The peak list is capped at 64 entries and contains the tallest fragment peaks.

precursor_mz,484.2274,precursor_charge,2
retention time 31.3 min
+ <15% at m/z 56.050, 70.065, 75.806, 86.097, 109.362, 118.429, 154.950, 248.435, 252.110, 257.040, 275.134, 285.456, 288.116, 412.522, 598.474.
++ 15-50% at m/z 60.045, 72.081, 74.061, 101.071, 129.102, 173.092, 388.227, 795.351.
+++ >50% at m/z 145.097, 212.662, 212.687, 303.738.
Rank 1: TADYENVR 0.90
Calculated mass: 966.4407 Da
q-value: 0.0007
Source protein: mRNA interferase (FTRO_0040790, A0A3F3HEW8)
Location: 2-9
Protein's organism: Fructobacillus tropaeoli
Order not shown by the fragments: T1-A2, Y4-E5, N6-R8
What each peak is:
| m/z | ion |
|---|---|
| 72.081 | Imm-V |
| 74.061 | a1 |
| 145.097 | a2 |
| 173.092 | b2 |
| 288.116 | b3 |
| 388.227 | y3 |
| 795.351 | y6 |

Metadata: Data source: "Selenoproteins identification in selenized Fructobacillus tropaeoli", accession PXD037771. The sample was prepared from Fructobacillus tropaeoli. Protein cleavage by trypsin. Spectra from Q Exactive HF, fragmentation method HCD.